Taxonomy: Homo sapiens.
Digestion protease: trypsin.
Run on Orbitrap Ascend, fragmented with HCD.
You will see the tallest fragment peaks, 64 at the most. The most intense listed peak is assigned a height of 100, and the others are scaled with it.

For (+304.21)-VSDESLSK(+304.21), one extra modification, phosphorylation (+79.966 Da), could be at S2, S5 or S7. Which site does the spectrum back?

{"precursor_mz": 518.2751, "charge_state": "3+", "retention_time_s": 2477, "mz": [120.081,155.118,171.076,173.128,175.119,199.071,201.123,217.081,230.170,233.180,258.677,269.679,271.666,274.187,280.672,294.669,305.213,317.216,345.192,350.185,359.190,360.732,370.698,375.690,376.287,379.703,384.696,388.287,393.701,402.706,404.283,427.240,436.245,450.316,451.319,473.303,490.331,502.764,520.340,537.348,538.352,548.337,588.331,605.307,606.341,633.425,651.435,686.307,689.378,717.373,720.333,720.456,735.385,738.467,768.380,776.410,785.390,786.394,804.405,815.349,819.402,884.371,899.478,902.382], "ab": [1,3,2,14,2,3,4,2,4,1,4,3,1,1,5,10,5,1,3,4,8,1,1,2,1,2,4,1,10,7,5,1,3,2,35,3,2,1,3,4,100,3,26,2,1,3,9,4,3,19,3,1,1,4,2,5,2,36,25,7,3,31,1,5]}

The site is S2, that is, (+304.21)-VS(+79.97)DESLSK(+304.21). On the basis of b3 at 686.307, y4 at 738.467 and b4 at 815.349, the site that fits is S2, not S5. Putting the modification on S2 matches y2 at 538.352, y3 at 651.435 and b4 at 815.349; putting it on S7 does not.

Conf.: 99%
What each peak is:
mz,ion
173.128,int SL-CO
199.071,int ES-H2O
201.123,int SL
217.081,int ES
269.679,y2++
305.213,cleaved tag
317.216,y3-H2O++
360.732,y4-H2O++
376.287,a1
404.283,b1
451.319,y1
473.303,b2-H3PO4
520.340,y2-H2O
538.352,y2
588.331,b3-H3PO4
633.425,y3-H2O
651.435,y3
686.307,b3
717.373,b4-H3PO4
720.456,y4-H2O
738.467,y4
804.405,b5-H3PO4
815.349,b4
884.371,b5-H2O
902.382,b5